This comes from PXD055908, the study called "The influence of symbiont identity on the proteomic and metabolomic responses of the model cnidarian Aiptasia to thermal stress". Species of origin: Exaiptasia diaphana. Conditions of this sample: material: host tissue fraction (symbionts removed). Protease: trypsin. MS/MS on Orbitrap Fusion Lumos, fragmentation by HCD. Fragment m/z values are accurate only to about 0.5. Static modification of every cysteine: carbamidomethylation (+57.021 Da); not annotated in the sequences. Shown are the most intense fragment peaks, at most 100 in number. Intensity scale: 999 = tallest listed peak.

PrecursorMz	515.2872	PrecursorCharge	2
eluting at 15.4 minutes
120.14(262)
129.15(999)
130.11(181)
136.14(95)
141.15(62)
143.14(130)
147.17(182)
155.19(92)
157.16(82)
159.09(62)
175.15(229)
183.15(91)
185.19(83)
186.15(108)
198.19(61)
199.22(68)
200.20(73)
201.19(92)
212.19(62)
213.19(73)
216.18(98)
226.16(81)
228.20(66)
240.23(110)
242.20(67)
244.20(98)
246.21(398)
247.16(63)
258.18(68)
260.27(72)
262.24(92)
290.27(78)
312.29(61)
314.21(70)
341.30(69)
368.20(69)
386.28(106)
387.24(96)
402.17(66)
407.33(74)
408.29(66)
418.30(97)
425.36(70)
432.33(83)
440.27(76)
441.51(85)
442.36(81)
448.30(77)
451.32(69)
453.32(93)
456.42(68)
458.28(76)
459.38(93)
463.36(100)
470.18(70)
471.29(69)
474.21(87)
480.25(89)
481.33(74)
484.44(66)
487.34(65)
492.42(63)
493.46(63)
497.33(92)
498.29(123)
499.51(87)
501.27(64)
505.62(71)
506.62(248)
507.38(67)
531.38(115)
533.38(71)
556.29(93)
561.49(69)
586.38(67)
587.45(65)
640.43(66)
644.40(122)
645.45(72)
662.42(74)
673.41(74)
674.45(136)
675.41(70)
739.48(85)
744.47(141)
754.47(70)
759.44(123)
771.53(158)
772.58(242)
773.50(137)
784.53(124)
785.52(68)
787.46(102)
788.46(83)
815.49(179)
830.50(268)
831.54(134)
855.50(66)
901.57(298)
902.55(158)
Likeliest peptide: KAADLVADAR
Estimated confidence: 99%
Runners-up: none in contention
Modified residues: none
Molecular formula: C43H76N14O15
Theoretical neutral mass: 1028.5615 Da
Share of listed intensity explained: 27%
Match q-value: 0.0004
Protein match: V-type proton ATPase subunit G (A0A913X567)
Species: Exaiptasia diaphana
Precursor neutral mass: 1028.560 Da
Residues the ladder does not order: A7-D8
Annotated peaks: y1 175.15 | y2 246.21 | y4 432.33 | y5 531.38 | y6 644.40 | y7 759.44 | y8 830.50 | y9 901.57 | y9++ 451.32 | b2 200.20 | b4 386.28 | b8 784.53 | b9 855.50 | y1-H2O 157.16 | y2-H2O 228.20 | b2-NH3 183.15 | b4-H2O 368.20 | precursor-H2O++ 506.62 | b8 isotope 785.52 | y8 isotope 831.54 | y9 isotope 902.55